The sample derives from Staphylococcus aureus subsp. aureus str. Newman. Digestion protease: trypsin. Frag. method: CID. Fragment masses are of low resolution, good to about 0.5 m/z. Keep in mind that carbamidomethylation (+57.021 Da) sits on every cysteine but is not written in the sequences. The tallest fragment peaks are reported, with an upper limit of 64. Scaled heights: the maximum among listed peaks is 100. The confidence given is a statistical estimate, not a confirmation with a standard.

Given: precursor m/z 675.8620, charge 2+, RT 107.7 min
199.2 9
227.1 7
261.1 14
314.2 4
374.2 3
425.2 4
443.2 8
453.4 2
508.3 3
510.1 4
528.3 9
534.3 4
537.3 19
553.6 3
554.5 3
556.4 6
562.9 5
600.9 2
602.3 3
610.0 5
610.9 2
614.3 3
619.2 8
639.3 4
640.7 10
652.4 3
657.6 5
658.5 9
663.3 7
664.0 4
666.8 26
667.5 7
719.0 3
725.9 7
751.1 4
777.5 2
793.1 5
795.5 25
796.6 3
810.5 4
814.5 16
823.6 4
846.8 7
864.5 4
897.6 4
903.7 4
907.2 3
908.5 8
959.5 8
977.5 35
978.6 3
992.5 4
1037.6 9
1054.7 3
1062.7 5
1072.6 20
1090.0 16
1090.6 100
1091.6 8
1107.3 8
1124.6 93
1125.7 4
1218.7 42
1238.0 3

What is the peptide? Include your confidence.
- LISELEEYIKN (0.99)

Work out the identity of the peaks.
{"261.1": "y2", "374.2": "y3", "537.3": "y4", "795.5": "y6", "908.5": "y7", "1037.6": "y8", "1124.6": "y9", "562.9": "y9^2", "619.2": "y10^2", "227.1": "b2", "314.2": "b3", "443.2": "b4", "556.4": "b5", "814.5": "b7", "977.5": "b8", "1090.6": "b9", "1218.7": "b10", "777.5": "y6-H2O", "425.2": "b4-H2O", "959.5": "b8-H2O", "1072.6": "b9-H2O", "199.2": "a2", "528.3": "a5", "666.8": "precursor-H2O^2", "978.6": "b8 iso1", "1091.6": "b9 iso1", "1125.7": "y9 iso1"}